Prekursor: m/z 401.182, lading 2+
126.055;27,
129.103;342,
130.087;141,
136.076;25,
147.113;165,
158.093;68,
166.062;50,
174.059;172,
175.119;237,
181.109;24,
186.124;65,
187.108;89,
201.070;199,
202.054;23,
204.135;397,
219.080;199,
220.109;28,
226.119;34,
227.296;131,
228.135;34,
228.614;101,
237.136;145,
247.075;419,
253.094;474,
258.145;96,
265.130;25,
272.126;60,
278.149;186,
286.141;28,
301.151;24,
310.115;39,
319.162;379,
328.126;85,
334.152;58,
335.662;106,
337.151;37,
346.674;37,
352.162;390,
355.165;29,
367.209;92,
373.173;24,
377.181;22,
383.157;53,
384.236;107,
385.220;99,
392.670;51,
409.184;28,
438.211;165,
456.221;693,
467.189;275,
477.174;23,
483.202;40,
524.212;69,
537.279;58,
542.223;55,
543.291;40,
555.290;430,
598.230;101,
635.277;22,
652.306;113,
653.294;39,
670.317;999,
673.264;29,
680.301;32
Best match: MDVHDGK
Confidence: very strong
Molecular formula: C32H52N10O12S
Calculated mass: 800.3487 Da
Explained intensity: 76%
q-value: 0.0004
Protein: Keratin, type I cytoskeletal 14 (KRT14, P02533)
Residues: 453-459
Measured neutral mass: 800.349 Da
Residues whose order the peaks leave open: none
Annotated peaks:
126.055;27 (unassigned),
129.103;342 (y1-H2O),
130.087;141 (y1-NH3),
136.076;25 (unassigned),
147.113;165 (y1),
158.093;68 (unassigned),
166.062;50 (unassigned),
174.059;172 (unassigned),
175.119;237 (unassigned),
181.109;24 (unassigned),
186.124;65 (y2-H2O),
187.108;89 (y2-NH3),
201.070;199 (unassigned),
202.054;23 (unassigned),
204.135;397 (y2),
219.080;199 (a2),
220.109;28 (unassigned),
226.119;34 (unassigned),
227.296;131 (unassigned),
228.135;34 (unassigned),
228.614;101 (y4++),
237.136;145 (internal-VH),
247.075;419 (b2),
253.094;474 (internal-HD),
258.145;96 (unassigned),
265.130;25 (unassigned),
272.126;60 (unassigned),
278.149;186 (y5++),
286.141;28 (unassigned),
301.151;24 (y3-H2O),
310.115;39 (internal-HDG),
319.162;379 (y3),
328.126;85 (b6++),
334.152;58 (unassigned),
335.662;106 (y6++),
337.151;37 (unassigned),
346.674;37 (unassigned),
352.162;390 (internal-DVH),
355.165;29 (unassigned),
367.209;92 (unassigned),
373.173;24 (unassigned),
377.181;22 (unassigned),
383.157;53 (unassigned),
384.236;107 (unassigned),
385.220;99 (unassigned),
392.670;51 (p-NH3++),
409.184;28 (internal-VHDG),
438.211;165 (y4-H2O),
456.221;693 (y4),
467.189;275 (internal-DVHD),
477.174;23 (unassigned),
483.202;40 (b4),
524.212;69 (unassigned),
537.279;58 (y5-H2O),
542.223;55 (unassigned),
543.291;40 (unassigned),
555.290;430 (y5),
598.230;101 (b5),
635.277;22 (unassigned),
652.306;113 (y6-H2O),
653.294;39 (y6-NH3),
670.317;999 (y6),
673.264;29 (unassigned),
680.301;32 (unassigned)

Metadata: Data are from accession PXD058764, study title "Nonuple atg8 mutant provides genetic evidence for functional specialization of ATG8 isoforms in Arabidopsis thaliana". The biological material was derived from Arabidopsis thaliana. The study tests whether the nine ATG8 isoforms of Arabidopsis thaliana have specialised functions, using a nonuple atg8 mutant complemented with single isoforms. Proximity labelling proteomics (TurboID fused to ATG8A or ATG8H, with TurboID alone as control) in seedlings under nitrogen starvation or control medium identifies isoform-specific interactors. Recorded for this sample: strain: Col-0; material: seedlings, 7-day-old; extract: streptavidin pull-down of biotinylated proteins, on-bead trypsin digest. enzyme=trypsin. Precursors were fragmented using HCD; instrument: Orbitrap Exploris 480.